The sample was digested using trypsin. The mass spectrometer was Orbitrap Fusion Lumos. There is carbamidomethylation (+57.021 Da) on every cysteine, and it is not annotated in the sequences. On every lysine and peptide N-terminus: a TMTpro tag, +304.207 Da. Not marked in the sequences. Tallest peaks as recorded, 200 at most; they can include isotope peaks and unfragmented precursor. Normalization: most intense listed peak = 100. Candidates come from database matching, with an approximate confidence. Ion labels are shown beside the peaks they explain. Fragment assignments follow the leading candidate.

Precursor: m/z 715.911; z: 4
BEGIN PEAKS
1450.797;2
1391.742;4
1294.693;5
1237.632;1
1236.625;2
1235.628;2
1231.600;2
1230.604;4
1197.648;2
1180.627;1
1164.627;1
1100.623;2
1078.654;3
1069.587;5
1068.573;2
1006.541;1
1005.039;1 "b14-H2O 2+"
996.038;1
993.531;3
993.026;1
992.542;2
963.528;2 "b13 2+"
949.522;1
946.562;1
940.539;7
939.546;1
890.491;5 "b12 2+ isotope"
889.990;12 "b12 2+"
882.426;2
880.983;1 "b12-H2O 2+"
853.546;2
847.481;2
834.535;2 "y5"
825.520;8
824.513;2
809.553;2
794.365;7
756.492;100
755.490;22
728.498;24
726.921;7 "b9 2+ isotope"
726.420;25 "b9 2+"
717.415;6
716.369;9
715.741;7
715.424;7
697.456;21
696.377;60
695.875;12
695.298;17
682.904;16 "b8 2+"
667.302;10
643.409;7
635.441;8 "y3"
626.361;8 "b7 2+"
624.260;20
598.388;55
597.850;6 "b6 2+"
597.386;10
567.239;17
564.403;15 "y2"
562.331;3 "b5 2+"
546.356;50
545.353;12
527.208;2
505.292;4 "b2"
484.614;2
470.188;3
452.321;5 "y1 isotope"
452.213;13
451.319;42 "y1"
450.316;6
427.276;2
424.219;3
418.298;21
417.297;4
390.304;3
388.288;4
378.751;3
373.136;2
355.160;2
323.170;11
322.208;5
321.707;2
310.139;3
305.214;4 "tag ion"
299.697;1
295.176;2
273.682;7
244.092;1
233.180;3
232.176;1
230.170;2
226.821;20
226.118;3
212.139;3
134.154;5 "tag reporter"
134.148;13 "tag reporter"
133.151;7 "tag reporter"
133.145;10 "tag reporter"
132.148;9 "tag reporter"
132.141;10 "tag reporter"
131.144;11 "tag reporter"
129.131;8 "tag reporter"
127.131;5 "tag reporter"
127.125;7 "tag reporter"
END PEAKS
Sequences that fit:
1. AEADKAGLSPTEFTAQALK, probability 99%
Mods: only the fixed ones | Elemental formula: C109[13C]21H213N25[15N]6O39 | Explained intensity: 27% | Bonds covered: 12 of 18 | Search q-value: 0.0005 | Neutral mass: 2859.615 Da
Probable co-eluting peptide: IQPLPPQEDGAVFK (3+, m/z 716.42): b2 546.356, y2 598.388, b3 643.409, y3 697.456, b4 756.492, b5 853.546, y6 940.539, y7 1069.587, b7 1078.654, y8 1197.648, y9 1294.693, y10 1391.742